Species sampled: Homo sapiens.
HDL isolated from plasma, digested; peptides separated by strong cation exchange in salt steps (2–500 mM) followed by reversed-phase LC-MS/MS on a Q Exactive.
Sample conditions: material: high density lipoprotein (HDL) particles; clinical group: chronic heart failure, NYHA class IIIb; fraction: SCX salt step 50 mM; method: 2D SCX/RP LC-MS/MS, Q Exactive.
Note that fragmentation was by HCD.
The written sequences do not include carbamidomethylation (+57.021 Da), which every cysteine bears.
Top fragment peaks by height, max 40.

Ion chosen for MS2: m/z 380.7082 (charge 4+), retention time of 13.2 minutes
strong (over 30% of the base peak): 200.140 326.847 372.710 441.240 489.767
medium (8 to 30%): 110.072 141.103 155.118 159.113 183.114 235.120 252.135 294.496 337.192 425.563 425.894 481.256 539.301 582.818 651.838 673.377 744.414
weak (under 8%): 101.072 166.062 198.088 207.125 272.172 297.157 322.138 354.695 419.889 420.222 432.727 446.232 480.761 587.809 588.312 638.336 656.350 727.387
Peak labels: y2 (272.172) | y6 (673.377) | y6^2 (337.192) | y7 (744.414) | y7^2 (372.710) | y8^2 (441.240) | y8^3 (294.496) | y9^2 (489.767) | y9^3 (326.847) | y10^2 (539.301) | y11^2 (582.818) | y6-NH3 (656.350) | y7-NH3 (727.387) | y8-NH3^2 (432.727) | y9-H2O^2 (480.761) | y9-NH3^2 (481.256) | y12-NH3^2 (638.336) | a2 (200.140) | PH-CO internal (207.125) | PH internal (235.120) | imm. Q (101.072) | imm. H (110.072)
Possible peptides:
* NLQSVPHASASRPR (confidence 0.99)
Formula: C63H106N24O20
Calculated mass: 1518.8015 Da
Precursor error: +1.4 ppm
Matched intensity: 70%
Cleavages seen: 7 of 13
Organism: Homo sapiens
Neutral mass: 1518.804 Da